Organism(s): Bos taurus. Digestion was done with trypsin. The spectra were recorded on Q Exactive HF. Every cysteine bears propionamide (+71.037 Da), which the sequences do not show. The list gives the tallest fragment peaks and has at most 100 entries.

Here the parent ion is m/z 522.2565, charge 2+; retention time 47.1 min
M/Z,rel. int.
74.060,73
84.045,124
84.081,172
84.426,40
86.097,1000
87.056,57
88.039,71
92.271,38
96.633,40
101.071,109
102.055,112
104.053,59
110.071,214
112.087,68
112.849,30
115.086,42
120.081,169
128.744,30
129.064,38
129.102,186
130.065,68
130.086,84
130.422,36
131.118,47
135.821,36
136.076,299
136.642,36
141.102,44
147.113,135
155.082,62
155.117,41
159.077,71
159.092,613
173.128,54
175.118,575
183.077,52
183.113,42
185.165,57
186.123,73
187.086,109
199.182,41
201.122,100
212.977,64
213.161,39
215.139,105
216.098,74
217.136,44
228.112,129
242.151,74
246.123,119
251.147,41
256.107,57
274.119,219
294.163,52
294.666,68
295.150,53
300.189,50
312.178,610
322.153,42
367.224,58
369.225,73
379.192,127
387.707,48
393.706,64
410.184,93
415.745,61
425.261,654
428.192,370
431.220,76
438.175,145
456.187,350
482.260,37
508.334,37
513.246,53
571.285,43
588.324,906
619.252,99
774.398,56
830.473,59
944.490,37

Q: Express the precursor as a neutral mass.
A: 1042.498 Da; that is (m/z − 1.00728) times 2.

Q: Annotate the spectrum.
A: 175.118 = y1, 312.178 = y2, 425.261 = y3, 588.324 = y4, 294.666 = y4++, 774.398 = y5, 387.707 = y5++, 431.220 = y6++, 183.077 = b2, 456.187 = b4, 619.252 = b5, 295.150 = y2-NH3, 379.192 = y5-NH3++, 438.175 = b4-H2O, 84.045 = a1, 155.082 = a2, 428.192 = a4, 513.246 = p-H2O++, 159.077 = int(AS), 246.123 = int(SW-CO), 256.107 = int(SW-H2O), 274.119 = int(SW), 86.097 = imm L/I, 101.071 = imm Q, 110.071 = imm H, 112.087 = imm R-NH3, 136.076 = imm Y, 159.092 = imm W

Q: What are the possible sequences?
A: {"[Gln->pyro-Glu]-QASWYIHR": 0.99}

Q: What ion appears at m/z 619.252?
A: m/z 619.252, ion b5, the first 5 residues (QASWY), charge 1+.

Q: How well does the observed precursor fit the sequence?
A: The calculated m/z comes out at 522.2565, for an error of 0.0 ppm.